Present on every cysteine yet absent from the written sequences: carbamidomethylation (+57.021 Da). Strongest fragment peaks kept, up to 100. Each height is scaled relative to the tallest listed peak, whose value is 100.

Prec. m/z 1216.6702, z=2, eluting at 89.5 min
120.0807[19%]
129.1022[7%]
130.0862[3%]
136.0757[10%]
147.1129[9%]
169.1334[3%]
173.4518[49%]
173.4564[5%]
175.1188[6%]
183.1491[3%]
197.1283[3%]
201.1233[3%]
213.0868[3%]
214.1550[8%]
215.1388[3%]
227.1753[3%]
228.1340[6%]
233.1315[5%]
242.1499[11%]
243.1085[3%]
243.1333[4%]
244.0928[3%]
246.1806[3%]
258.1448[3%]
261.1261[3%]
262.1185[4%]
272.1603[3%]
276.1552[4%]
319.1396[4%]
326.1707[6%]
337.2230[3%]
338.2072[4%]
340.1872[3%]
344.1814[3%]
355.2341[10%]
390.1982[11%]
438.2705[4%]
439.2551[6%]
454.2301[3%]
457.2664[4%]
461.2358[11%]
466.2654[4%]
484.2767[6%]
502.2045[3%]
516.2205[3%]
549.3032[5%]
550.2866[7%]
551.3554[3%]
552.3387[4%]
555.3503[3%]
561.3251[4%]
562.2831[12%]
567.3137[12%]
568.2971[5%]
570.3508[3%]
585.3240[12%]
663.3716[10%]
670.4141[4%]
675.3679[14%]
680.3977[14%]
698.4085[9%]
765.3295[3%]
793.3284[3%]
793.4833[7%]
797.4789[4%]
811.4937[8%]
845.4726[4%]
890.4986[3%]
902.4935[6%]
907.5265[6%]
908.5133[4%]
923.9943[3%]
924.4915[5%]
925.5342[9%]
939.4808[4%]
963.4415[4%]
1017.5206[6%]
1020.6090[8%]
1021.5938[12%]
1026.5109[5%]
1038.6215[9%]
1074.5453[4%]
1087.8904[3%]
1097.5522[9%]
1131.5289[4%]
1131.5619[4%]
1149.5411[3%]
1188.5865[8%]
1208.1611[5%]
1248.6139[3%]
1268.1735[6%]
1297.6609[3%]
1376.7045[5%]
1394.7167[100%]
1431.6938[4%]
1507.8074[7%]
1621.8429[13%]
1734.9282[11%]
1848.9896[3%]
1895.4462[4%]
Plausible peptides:
1. QILETILNIPSLASSYQESVVK (almost certain, 99%)
Modifications: none
Precursor mass error: +2.0 ppm
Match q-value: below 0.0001
From protein: MOSC domain-containing protein (SMUL_0974, A0AA86AKI1)
Location: 196-217
Measured neutral mass: 2431.326 Da
Order not fixed by the main ion series: Q1-I2, S11-L12, S15-Q17, E18-V20
Identified fragments: 129.1022 = y1-18, 130.0862 = y1-17, 136.0757 = Y immonium, 147.1129 = y1, 197.1283 = TI-18 internal, 201.1233 = SL internal, 214.1550 = a2, 215.1388 = TI internal, 227.1753 = IL internal, 228.1340 = LN internal, 242.1499 = b2, 243.1333 = LE internal, 246.1806 = y2, 272.1603 = SLA internal, 326.1707 = LET-18 internal, 337.2230 = b3-18, 338.2072 = b3-17, 344.1814 = LET internal, 355.2341 = b3, 438.2705 = LNIP internal, 457.2664 = ILET internal, 466.2654 = b4-18, 484.2767 = b4, 561.3251 = y5, 567.3137 = b5-18, 568.2971 = b5-17, 585.3240 = b5, 670.4141 = a6, 680.3977 = b6-18, 698.4085 = b6, 793.4833 = b7-18, 811.4937 = b7, 907.5265 = b8-18, 908.5133 = b8-17, 925.5342 = b8, 939.4808 = y8, 1020.6090 = b9-18, 1021.5938 = b9-17, 1026.5109 = y9, 1038.6215 = b9, 1097.5522 = y10, 1208.1611 = p-17^2, 1297.6609 = y12, 1376.7045 = y13-18, 1394.7167 = y13, 1507.8074 = y14, 1621.8429 = y15, 1734.9282 = y16

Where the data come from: Species in the dataset: Sulfurospirillum multivorans and Sulfurospirillum cavolei NBRC 109482. Proteolysis: trypsin. These are HCD spectra acquired on Orbitrap Fusion.